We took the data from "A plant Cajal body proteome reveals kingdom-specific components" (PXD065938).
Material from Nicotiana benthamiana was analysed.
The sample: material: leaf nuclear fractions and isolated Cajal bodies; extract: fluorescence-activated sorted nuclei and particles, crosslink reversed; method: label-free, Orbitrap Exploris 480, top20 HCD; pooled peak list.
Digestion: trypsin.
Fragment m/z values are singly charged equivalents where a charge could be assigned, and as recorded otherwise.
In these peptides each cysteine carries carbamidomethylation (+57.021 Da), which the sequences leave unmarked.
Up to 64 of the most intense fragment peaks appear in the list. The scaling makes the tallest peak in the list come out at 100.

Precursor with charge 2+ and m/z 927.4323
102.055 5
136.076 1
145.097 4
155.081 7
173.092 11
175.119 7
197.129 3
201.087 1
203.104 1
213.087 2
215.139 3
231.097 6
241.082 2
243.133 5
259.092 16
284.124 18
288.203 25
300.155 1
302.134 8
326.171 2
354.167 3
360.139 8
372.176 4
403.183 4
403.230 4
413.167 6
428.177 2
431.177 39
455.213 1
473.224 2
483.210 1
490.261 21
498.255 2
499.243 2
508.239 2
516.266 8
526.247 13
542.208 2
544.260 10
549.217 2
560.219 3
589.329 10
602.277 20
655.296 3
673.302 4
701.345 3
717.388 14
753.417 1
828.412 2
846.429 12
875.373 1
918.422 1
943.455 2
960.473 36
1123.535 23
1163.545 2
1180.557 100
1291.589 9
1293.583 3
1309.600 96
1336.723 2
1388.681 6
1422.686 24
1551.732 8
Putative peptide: ATEEIEGYNEEVSDLR - probable
Error: +9.4 ppm
Matched intensity: 36%
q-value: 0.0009
Residues whose order the peaks leave open: A1-T2, G7-E11
Fragment matches: 102.055: imm(E), 136.076: imm(Y), 145.097: a2, 155.081: b2-H2O, 173.092: b2, 175.119: y1, 284.124: b3-H2O, 288.203: y2, 300.155: int. IEG, 302.134: b3, 354.167: int. EEI-H2O, 360.139: int. TEE, 372.176: int. EEI, 403.183: a4, 403.230: y3, 413.167: b4-H2O, 431.177: b4, 473.224: int. TEEI, 490.261: y4, 516.266: a5, 526.247: b5-H2O, 544.260: b5, 589.329: y5, 655.296: b6-H2O, 673.302: b6, 701.345: y6-NH3, 875.373: b8-H2O, 918.422: parent-H2O^2, 943.455: y8-H2O